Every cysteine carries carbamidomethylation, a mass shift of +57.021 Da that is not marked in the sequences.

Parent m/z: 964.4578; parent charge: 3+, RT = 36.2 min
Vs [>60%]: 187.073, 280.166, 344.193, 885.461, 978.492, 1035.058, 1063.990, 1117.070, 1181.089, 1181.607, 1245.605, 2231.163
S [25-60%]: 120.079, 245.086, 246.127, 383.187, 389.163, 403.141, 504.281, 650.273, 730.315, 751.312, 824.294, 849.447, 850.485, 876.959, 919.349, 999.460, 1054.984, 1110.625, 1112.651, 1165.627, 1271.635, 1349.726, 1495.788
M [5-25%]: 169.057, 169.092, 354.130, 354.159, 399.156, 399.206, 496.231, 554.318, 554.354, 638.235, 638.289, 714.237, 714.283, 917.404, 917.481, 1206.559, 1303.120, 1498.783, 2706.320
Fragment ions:
| m/z | ion |
|---|---|
| 187.073 | b(2) |
| 2231.163 | y(17) |
| 403.141 | b(4) |
| 120.079 | imm. F |
| 504.281 | y(4) |
| 824.294 | b(7) |
| 850.485 | y(7) |
| 1110.625 | y(9) |
| 1349.726 | y(11)-NH3 |
| 1495.788 | y(12) |
Sequence: GETDEEYLWCIEQQLFAFKDNKK, fairly confident
PTMs: only the fixed ones
Matched intensity: 22%
Cleavages seen: 8 of 22
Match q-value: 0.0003
Measured neutral mass: 2890.352 Da

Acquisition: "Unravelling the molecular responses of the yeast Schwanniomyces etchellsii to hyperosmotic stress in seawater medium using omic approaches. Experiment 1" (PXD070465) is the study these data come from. Sample conditions: organism: Schwanniomyces etchellsii; strain: CECT 11406; material: yeast cells. Enzymatic digestion was performed using trypsin. The spectra were recorded on TripleTOF 6600+.